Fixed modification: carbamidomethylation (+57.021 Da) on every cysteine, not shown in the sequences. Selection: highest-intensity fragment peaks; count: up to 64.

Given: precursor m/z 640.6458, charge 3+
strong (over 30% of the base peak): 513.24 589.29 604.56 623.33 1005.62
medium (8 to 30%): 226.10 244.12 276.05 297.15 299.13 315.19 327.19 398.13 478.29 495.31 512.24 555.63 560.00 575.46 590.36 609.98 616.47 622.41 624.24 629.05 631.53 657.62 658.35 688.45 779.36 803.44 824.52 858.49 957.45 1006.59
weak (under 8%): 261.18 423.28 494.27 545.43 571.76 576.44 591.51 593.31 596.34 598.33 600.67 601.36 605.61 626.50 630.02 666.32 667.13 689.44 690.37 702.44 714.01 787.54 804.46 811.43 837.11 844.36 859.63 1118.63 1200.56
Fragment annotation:
m/z 261.18: y2 +NK
m/z 957.45: y9
m/z 688.45: y13^2
m/z 545.43: b6
m/z 623.33: b13^2
m/z 658.35: y6-NH3
m/z 601.36: y11-H2O^2
m/z 844.36: y17-H2O^2
m/z 244.12: a3 or y2-NH3
Proposed peptide: ITGTATGVDM(+15.99)ANPMSPVNK - probable, 90%
PTMs: oxidation on M10
Monoisotopic mass: 1918.9128 Da
Precursor mass error: +1.4 ppm
Share of listed intensity explained: 15%
Bonds covered: 4 of 18
Protein match: Lipoprotein LpqH (lpqH, P9WK61)
Precursor neutral mass: 1918.916 Da
Order not fixed by the main ion series: I1-T6, G7-M10, A11-P13, M14-V17, N18-K19

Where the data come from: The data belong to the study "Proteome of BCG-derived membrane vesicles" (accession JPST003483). Sample species: Mycobacterium tuberculosis variant bovis BCG. Experimental condition: strain: BCG; material: membrane vesicles; extract: SDS-PAGE in-gel tryptic digest. Digestion enzyme: trypsin. Data acquired on LTQ Orbitrap Velos Pro. MS2 resolution: low (0.5 m/z tolerance).